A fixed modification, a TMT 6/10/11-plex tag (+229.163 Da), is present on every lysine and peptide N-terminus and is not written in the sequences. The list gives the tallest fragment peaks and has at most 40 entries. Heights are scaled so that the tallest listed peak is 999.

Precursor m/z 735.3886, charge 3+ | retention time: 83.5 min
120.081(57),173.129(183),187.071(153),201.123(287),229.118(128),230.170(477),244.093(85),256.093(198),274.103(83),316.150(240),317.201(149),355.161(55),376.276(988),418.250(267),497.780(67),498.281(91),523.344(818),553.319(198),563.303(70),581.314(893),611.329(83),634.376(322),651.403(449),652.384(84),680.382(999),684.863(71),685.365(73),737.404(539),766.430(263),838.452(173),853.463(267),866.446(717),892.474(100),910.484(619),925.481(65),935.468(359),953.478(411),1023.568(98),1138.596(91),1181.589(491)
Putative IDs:
* STYVGESLDLGSDQFK, firm
Mods: only the fixed ones
Formula: C92[13C]8H156N20[15N]2O33
Mass error: +1.2 ppm
Intensity explained: 96%
From protein: Limpet, isoform K (Lmpt, Q7KUQ6)
Location: 1292-1307
Taxon: Drosophila melanogaster
Measured neutral mass: 2203.144 Da
Peak identities: 120.081 = imm(F), 173.129 = int. SL-CO, 187.071 = int. GE, 201.123 = int. SL, 229.118 = int. LD, 230.170 = intact tag, 244.093 = int. DQ, 256.093 = int. GES-H2O, 274.103 = int. GES, 316.150 = int. SLD, 317.201 = b1, 376.276 = y1, 418.250 = b2, 523.344 = y2, 553.319 = a3, 563.303 = b3-H2O, 581.314 = b3, 634.376 = y3-NH3, 651.403 = y3, 652.384 = a4, 680.382 = b4, 737.404 = b5, 766.430 = y4, 838.452 = a6, 853.463 = y5, 866.446 = b6, 892.474 = y6-H2O, 910.484 = y6, 925.481 = a7, 935.468 = b7-H2O, 953.478 = b7, 1023.568 = y7, 1138.596 = y8, 1181.589 = b9

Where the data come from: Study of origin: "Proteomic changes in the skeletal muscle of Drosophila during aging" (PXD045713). Species: Drosophila melanogaster. Recorded for this sample: run type: fraction series; strain: w1118; material: thorax (skeletal muscle), male; mixed conditions: age 1 week and 8 weeks; fraction: 13. The peptides result from digestion with trypsin. MS2 spectra: HCD, acquired on Orbitrap Fusion.